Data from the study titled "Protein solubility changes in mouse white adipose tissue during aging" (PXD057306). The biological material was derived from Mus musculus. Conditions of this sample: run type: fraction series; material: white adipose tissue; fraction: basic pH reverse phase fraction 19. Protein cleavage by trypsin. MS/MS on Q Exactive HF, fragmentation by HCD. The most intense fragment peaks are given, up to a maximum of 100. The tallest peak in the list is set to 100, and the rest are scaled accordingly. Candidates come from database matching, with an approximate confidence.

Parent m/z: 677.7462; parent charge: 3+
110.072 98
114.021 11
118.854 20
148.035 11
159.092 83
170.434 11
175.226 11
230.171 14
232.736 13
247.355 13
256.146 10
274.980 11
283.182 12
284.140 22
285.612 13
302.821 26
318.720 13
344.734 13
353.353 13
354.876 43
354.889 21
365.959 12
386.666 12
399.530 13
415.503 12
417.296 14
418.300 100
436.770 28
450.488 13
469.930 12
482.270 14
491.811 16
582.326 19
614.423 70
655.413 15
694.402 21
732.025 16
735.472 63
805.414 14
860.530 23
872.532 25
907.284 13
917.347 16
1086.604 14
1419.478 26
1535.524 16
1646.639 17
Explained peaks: y5 735.472 | y6 872.532 | y6++ 436.770 | b1 418.300 | b3 614.423 | b5 860.530 | imm(H) 110.072 | imm(W) 159.092
Proposed sequence: [TMTpro]-LPVM[Oxidation]VWIHGGGLK[TMTpro]
Conf.: fairly high
Modifications: a TMTpro tag on the N-terminus, oxidation on M4 and a TMTpro tag on K13
Elemental formula: C83[13C]14H157N19[15N]4O21S
Monoisotopic mass: 2030.1996 Da
Mass error: +8.4 ppm
Explained intensity: 45%
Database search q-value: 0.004
Species: Mus musculus